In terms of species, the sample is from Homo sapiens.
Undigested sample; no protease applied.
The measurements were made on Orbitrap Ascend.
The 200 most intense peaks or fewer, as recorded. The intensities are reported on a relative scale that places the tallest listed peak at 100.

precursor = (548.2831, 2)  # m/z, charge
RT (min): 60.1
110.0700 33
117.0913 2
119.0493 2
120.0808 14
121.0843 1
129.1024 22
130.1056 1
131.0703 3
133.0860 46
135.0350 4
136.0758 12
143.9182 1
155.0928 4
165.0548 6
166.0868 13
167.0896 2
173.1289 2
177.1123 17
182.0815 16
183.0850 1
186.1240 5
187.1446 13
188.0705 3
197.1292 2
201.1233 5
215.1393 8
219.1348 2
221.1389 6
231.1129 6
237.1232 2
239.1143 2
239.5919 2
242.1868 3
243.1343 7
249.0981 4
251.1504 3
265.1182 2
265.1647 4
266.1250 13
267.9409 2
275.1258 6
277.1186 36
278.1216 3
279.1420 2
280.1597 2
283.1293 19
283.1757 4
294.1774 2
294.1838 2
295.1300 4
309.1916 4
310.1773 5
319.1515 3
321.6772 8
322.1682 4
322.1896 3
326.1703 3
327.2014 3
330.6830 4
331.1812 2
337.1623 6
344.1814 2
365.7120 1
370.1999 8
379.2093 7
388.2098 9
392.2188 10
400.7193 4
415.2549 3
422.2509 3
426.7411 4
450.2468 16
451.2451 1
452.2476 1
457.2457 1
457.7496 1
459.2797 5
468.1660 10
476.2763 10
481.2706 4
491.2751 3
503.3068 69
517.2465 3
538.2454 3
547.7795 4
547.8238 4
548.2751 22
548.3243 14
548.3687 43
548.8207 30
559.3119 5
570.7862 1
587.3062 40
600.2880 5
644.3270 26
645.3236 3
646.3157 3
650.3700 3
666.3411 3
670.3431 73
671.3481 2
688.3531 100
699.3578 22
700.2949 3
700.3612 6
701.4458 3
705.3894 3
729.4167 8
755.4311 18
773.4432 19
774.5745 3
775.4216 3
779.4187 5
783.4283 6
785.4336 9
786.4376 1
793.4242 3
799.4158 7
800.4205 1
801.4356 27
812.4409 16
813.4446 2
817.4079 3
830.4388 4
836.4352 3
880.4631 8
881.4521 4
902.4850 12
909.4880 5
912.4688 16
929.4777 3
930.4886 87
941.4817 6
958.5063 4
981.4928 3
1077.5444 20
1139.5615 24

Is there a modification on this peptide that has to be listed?
Modifications to report: none.

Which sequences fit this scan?
HQAIHTIEF
Probability correct: 0.99
Alternatives: none

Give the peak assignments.
immonium H 110.0700, immonium F 120.0808, immonium F M+1 121.0843, y1 166.0868, y1 M+1 167.0896, int TI-CO 187.1446, int TI-H2O 197.1292, int TI 215.1393, int HT 239.1143, int IE 243.1343, b2-NH3 249.0981, int IH 251.1504, b2 266.1250, y2-H2O 277.1186, y2-H2O M+1 278.1216, y2 295.1300, b3-H2O 319.1515, int AIH 322.1896, int TIE-H2O 326.1703, b3 337.1623, int TIE 344.1814, b7-H2O 2+ 392.2188, a4 422.2509, b4 450.2468, a5 559.3119, b5 587.3062, y5 646.3157, b6-H2O 670.3431, b6-H2O M+1 671.3481, b6 688.3531, a7 773.4432, b7-H2O 783.4283, b7 801.4356, y7-H2O 812.4409, y7-H2O M+1 813.4446, y7 830.4388, a8 902.4850, b8-H2O 912.4688, b8 930.4886, y8-NH3 941.4817, y8 958.5063

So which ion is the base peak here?
The peak at m/z 688.3531 is the ion b6, which here means the first 6 residues (HQAIHT), charge 1+.

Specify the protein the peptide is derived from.
V-type proton ATPase 116 kDa subunit a 3 (TCIRG1, Q13488), residues 715 to 723.

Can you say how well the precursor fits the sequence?
Since the calculated m/z is 548.2827, the error works out to +0.7 ppm.